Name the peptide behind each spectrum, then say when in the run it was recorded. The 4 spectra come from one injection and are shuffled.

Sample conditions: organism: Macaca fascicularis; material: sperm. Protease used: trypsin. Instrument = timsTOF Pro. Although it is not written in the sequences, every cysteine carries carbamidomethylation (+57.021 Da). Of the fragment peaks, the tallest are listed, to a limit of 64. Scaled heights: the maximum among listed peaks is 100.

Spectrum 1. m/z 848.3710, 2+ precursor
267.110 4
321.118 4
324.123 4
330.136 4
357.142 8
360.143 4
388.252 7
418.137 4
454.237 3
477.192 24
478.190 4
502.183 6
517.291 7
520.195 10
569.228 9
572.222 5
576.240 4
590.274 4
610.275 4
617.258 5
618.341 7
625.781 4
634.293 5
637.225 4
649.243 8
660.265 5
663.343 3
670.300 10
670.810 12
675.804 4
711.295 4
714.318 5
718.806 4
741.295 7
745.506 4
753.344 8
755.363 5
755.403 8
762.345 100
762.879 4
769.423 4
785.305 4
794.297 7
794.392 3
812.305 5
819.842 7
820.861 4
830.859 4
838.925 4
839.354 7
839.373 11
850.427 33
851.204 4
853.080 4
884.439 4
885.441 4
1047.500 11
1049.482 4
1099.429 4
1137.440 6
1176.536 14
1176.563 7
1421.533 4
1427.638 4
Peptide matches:
- GDPSYEYEHTELQK	99%
Fragment assignments: 357.142 b4 | 388.252 y3 | 477.192 internal-PSYE | 502.183 b5-H2O | 517.291 y4 | 520.195 b5 | 618.341 y5 | 649.243 b6 | 670.300 y10^2+ | 711.295 b12^2+ | 753.344 y12-H2O^2+ | 755.403 y6 | 762.345 y12^2+ | 794.297 b7-H2O | 812.305 b7 | 839.373 precursor-H2O^2+ | 884.439 y7 | 885.441 y7 iso1 | 1047.500 y8 | 1176.563 y9
Elution time: 28.8 minutes

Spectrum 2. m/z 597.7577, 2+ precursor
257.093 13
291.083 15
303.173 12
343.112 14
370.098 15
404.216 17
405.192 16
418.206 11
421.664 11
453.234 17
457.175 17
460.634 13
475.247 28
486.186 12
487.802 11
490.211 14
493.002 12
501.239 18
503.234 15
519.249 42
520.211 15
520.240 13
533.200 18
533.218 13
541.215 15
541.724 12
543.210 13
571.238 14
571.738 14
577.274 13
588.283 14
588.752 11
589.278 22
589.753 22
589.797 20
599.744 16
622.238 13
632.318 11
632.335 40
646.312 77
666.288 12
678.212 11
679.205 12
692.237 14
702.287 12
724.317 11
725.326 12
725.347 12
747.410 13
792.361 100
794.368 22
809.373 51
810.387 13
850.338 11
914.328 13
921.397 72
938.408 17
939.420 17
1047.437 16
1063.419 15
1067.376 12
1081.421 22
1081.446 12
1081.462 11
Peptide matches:
- LCECLDTQR	99%
Fragment assignments: 303.173 y2 | 404.216 y3 | 501.239 y4-H2O | 519.249 y4 | 541.215 y8^2+ | 588.752 precursor-H2O^2+ | 632.335 y5 | 792.361 y6 | 921.397 y7 | 1063.419 y8-H2O | 1081.446 y8
Elution time: 10.5 minutes

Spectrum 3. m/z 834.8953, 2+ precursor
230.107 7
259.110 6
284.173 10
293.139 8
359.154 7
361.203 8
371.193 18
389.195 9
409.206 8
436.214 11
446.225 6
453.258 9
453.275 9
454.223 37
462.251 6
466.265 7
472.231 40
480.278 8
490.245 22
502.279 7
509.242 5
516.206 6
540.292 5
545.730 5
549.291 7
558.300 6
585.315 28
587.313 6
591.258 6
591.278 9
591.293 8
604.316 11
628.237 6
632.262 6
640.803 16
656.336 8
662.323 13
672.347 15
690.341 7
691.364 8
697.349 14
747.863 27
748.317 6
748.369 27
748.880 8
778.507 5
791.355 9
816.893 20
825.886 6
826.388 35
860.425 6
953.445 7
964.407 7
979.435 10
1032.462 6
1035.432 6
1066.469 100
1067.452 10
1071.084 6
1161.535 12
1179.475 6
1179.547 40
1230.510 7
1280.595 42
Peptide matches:
- SSTLTLSSTEYQSHK	99%
Fragment assignments: 284.173 y2 | 361.203 a4 | 371.193 b4-H2O | 389.195 b4 | 462.251 a5 | 472.231 b5-H2O | 490.245 b5 | 585.315 b6-H2O | 640.803 y11^2+ | 662.323 y5 | 672.347 b7-H2O | 697.349 y12^2+ | 747.863 y13^2+ | 748.369 y13^2+ iso1 | 791.355 y6 | 825.886 precursor-H2O^2+ | 826.388 precursor-NH3^2+ | 860.425 b9-H2O | 979.435 y8 | 1066.469 y9 | 1161.535 y10-H2O | 1179.547 y10 | 1280.595 y11
Elution time: 13.3 minutes

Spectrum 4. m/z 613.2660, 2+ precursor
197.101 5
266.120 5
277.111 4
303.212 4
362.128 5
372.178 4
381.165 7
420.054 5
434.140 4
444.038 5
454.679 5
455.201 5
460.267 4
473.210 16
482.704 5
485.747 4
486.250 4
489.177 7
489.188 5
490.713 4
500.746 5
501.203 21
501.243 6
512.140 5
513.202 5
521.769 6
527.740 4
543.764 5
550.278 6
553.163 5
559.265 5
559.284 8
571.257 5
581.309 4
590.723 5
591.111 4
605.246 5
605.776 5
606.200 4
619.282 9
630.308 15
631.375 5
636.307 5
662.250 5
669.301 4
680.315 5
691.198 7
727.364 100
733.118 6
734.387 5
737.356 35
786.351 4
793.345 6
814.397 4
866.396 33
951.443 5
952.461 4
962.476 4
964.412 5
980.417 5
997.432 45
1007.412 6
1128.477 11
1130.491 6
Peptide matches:
- PMMETQMTTR	99%
Fragment assignments: 489.177 b4 | 490.713 y8-NH3^2+ | 619.282 y5-NH3 | 636.307 y5 | 737.356 y6 | 866.396 y7 | 980.417 y8-NH3 | 997.432 y8 | 1128.477 y9
Elution time: 13.4 minutes